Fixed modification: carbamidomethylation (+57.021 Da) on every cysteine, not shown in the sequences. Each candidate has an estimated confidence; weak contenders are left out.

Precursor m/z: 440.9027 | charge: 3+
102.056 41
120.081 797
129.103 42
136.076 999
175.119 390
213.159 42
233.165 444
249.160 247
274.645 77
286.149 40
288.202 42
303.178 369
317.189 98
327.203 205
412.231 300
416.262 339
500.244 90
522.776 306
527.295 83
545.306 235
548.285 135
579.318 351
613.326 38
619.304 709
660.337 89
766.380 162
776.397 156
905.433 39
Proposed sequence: YIRDLDELQR [high, 95%] / YIRDLDEIQR [very low, 5%]
Modified residues: none | Theoretical neutral mass: 1319.6834 Da | Share of listed intensity explained: 58% | Cleavages seen: 8 of 9 | Residues whose order the peaks leave open: R3-D4
Explained peaks, taking the likeliest candidate: 102.056 = E immonium | 136.076 = Y immonium | 175.119 = y1 | 249.160 = a2 | 274.645 = b4²⁺ | 286.149 = y2-NH3 | 303.178 = y2 | 416.262 = y3 | 500.244 = internal-RDLD | 522.776 = y8²⁺ | 527.295 = y4-H2O | 545.306 = y4 | 548.285 = b4 | 579.318 = y9²⁺ | 660.337 = y5 | 776.397 = b6 | 905.433 = b7

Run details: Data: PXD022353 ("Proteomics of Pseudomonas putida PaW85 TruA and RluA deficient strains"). The sample is from Pseudomonas putida KT2440. The sample: strain: PaW85 (KT2440 isogenic); material: whole cells; genotype: rluA deletion; medium: M9 glucose + casamino acids; time: mid-log phase. Digestion was done with trypsin. These spectra were measured on LTQ Orbitrap XL.